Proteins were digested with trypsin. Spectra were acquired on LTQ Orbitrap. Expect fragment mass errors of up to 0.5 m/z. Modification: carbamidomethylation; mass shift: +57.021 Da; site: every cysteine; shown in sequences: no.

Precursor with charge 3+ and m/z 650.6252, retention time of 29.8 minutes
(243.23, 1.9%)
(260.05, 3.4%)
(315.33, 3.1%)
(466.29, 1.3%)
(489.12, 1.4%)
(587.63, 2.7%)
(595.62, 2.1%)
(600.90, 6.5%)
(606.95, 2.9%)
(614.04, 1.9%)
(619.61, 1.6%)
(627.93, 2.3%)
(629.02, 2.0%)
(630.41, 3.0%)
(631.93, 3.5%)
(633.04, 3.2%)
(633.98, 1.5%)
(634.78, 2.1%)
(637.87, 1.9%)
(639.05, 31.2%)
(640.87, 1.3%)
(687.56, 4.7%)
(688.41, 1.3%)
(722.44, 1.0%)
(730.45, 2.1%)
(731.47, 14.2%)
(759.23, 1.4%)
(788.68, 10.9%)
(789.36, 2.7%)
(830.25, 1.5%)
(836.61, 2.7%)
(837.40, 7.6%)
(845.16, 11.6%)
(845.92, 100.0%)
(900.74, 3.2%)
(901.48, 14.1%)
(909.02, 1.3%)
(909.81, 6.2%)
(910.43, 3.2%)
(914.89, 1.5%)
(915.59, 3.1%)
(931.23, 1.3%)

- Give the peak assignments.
  845.92 y15++ | 731.47 y13++ | 788.68 y14++ | 909.81 y16++ | 260.05 b2 | 315.33 y2 | 630.41 y5

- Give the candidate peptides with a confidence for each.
  MQNDSAENETAEGEEK[Label:13C(6)]R[Label:13C(6)], 0.99